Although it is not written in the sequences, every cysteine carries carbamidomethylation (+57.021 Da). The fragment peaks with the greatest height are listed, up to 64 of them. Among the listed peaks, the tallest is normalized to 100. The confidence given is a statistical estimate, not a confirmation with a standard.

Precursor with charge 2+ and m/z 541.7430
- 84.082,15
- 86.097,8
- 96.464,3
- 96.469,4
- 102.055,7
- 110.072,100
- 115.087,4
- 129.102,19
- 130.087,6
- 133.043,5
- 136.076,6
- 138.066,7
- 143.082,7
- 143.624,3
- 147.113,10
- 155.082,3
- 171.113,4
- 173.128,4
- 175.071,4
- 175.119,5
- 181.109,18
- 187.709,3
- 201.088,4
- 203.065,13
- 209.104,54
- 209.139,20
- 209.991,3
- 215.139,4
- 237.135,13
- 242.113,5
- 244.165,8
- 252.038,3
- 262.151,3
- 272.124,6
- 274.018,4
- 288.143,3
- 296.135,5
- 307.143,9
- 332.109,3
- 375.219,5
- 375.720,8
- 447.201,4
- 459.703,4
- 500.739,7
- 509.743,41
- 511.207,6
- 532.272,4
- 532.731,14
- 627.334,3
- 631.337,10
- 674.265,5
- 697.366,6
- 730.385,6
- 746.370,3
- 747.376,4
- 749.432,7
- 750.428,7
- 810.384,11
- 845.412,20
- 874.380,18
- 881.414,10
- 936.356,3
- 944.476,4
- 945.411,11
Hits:
1. HASIYGM[+15.9949]CK (firm, 99%)
Formula: C45H71N13O14S2; Calculated monoisotopic mass: 1081.4685 Da; Matched intensity: 59%; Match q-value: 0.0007; Source protein: Eukaryotic translation initiation factor 3 subunit A (WBGene00278182, A0A8R1UWG4); Location: 560-568; Protein's organism: Pristionchus pacificus; Residues the ladder does not order: Y5-M7
Interpreted peaks:
- 84.082,15 [immonium K-NH3]
- 86.097,8 [immonium L/I]
- 96.464,3 [n/a]
- 96.469,4 [n/a]
- 102.055,7 [n/a]
- 110.072,100 [immonium H]
- 115.087,4 [n/a]
- 129.102,19 [y1-H2O]
- 130.087,6 [y1-NH3]
- 133.043,5 [immonium C(cam)]
- 136.076,6 [immonium Y]
- 138.066,7 [n/a]
- 143.082,7 [n/a]
- 143.624,3 [n/a]
- 147.113,10 [y1]
- 155.082,3 [n/a]
- 171.113,4 [n/a]
- 173.128,4 [n/a]
- 175.071,4 [n/a]
- 175.119,5 [n/a]
- 181.109,18 [a2]
- 187.709,3 [n/a]
- 201.088,4 [n/a]
- 203.065,13 [n/a]
- 209.104,54 [b2]
- 209.139,20 [n/a]
- 209.991,3 [n/a]
- 215.139,4 [n/a]
- 237.135,13 [n/a]
- 242.113,5 [n/a]
- 244.165,8 [n/a]
- 252.038,3 [n/a]
- 262.151,3 [n/a]
- 272.124,6 [n/a]
- 274.018,4 [n/a]
- 288.143,3 [n/a]
- 296.135,5 [b3]
- 307.143,9 [y2]
- 332.109,3 [n/a]
- 375.219,5 [n/a]
- 375.720,8 [n/a]
- 447.201,4 [y4-CH4SO]
- 459.703,4 [n/a]
- 500.739,7 [n/a]
- 509.743,41 [prec-CH4SO^2+]
- 511.207,6 [n/a]
- 532.272,4 [n/a]
- 532.731,14 [prec-H2O^2+]
- 627.334,3 [n/a]
- 631.337,10 [n/a]
- 674.265,5 [y5]
- 697.366,6 [n/a]
- 730.385,6 [n/a]
- 746.370,3 [n/a]
- 747.376,4 [n/a]
- 749.432,7 [n/a]
- 750.428,7 [n/a]
- 810.384,11 [y7-CH4SO]
- 845.412,20 [n/a]
- 874.380,18 [y7]
- 881.414,10 [y8-CH4SO]
- 936.356,3 [n/a]
- 944.476,4 [n/a]
- 945.411,11 [y8]

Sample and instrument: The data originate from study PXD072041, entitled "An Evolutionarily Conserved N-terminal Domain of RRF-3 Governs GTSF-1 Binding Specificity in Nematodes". Species listed for the study: Caenorhabditis briggsae and Pristionchus pacificus. Sample details: material: whole animals (gravid adults); genotype: wild type; treatment: IgG control (rabbit IgG); time: adult; extract: immunoprecipitation. The peptides come from proteins digested with trypsin. For these measurements the instrument was Q Exactive Plus and fragmentation was done by HCD.